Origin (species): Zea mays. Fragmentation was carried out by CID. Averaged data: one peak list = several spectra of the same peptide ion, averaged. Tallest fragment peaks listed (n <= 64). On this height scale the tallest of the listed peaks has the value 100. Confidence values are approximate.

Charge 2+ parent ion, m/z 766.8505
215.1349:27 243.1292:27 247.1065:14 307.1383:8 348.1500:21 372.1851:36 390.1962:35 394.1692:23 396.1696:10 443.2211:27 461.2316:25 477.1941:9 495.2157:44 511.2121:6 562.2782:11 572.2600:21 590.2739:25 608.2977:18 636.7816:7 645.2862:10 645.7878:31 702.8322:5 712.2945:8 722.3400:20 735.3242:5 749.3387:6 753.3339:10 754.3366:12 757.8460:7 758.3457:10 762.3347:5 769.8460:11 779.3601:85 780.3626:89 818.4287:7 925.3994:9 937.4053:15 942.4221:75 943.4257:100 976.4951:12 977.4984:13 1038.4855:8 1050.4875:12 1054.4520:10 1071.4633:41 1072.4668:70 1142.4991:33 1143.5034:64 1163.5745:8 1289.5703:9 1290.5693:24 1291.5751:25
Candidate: ELFAEYGN[+0.9840]ITSC[+57.0215]K [0.99]
Chemical formula: C67H101N15O24S; Bonds covered: 9 of 12
Assigned peaks: a2 215.1349 | b2 243.1292 | y2 307.1383 | int. FAE 348.1500 | b3-H2O 372.1851 | b3 390.1962 | y3 394.1692 | b4-H2O 443.2211 | b4 461.2316 | y4-H2O 477.1941 | y4 495.2157 | int. FAEY 511.2121 | a5 562.2782 | y10²⁺ 572.2600 | b5 590.2739 | y5 608.2977 | y11-H2O²⁺ 636.7816 | y11²⁺ 645.7878 | b6-H2O 735.3242 | b6 753.3339 | precursor-H2O²⁺ 757.8460 | precursor-NH3²⁺ 758.3457 | y7-H2O 762.3347 | y7 780.3626 | b8 925.3994 | y8 943.4257 | b9 1038.4855 | y9-H2O 1054.4520 | y9 1072.4668 | y10 1143.5034 | y11 1290.5693 | y11 isotope 1291.5751